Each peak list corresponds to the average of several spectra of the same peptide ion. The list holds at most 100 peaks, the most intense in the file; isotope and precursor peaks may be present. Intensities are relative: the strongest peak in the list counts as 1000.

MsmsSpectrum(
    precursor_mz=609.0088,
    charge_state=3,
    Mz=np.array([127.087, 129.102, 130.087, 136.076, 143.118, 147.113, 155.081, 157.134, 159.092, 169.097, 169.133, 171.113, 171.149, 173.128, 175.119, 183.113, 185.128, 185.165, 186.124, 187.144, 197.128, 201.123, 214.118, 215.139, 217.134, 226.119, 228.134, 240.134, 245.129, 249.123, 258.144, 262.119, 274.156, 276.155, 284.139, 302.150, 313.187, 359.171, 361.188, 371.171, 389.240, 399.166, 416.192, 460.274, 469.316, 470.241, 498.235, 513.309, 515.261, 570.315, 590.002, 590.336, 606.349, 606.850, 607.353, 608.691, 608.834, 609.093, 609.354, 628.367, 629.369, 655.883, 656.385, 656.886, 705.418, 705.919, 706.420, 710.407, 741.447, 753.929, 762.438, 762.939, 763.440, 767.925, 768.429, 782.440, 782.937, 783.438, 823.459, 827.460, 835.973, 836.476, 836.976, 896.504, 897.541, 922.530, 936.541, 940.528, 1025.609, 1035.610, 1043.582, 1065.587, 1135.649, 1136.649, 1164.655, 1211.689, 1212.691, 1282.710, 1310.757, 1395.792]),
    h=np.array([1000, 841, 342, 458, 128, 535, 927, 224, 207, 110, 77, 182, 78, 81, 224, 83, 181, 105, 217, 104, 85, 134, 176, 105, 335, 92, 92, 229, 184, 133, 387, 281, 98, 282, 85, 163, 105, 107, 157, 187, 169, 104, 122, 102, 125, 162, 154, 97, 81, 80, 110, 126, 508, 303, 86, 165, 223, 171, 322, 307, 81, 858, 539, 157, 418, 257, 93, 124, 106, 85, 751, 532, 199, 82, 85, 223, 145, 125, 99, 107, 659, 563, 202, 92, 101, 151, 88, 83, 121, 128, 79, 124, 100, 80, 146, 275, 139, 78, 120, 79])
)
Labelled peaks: a2 (127.087); b2 (155.081); y11++ (655.883); y1-H2O (129.102); y13++ (762.438); y14++ (835.973); y14++ iso1 (836.476); y11++ iso1 (656.385); y1 (147.113); y13++ iso1 (762.939); y10++ (606.349); y12++ (705.418); y2-H2O (258.144); y1-NH3 (130.087); internal-PF-CO (217.134); y6 (628.367); y10++ iso1 (606.850); y2 (276.155); internal-FN (262.119); y10 (1211.689); y12++ iso1 (705.919); internal-PAA (240.134); internal-AL-CO (157.134); internal-NV-CO (186.124); imm W (159.092); y14++ iso2 (836.976); y13++ iso2 (763.440); internal-PF (245.129); internal-AL (185.128); internal-NV (214.118); y3 (389.240); b3 (302.150); y11++ iso2 (656.886); internal-FNV (361.188); b5-NH3 (498.235); y10 iso1 (1212.691); y15+++ iso1 (590.336); b4 (416.192); y9 (1025.609); y11 (1310.757); y15+++ (590.002); internal-PA (169.097); internal-PFN (359.171); y14-NH3++ (827.460); y7 (741.447); internal-NVV (313.187); b4-NH3 (399.166); y4 (460.274); a3 (274.156); y9++ (513.309); y12++ iso2 (706.420); y10++ iso2 (607.353); y13-NH3++ (753.929); b3-H2O (284.139); b5 (515.261); y6 iso1 (629.369); internal-VWQR (570.315)
Candidate sequences: {"GPFNVVWQRLPAALEK": "99%"}
Theoretical neutral mass: 1824.0046 Da; Explained intensity: 73%; Cleavages seen: 13 of 15; Source protein: Outer membrane protein assembly factor BamC (bamC, P0A903); Protein positions: 246-261; Organism: Escherichia coli

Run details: Taxon: Escherichia coli. MS2 fragmentation method: HCD.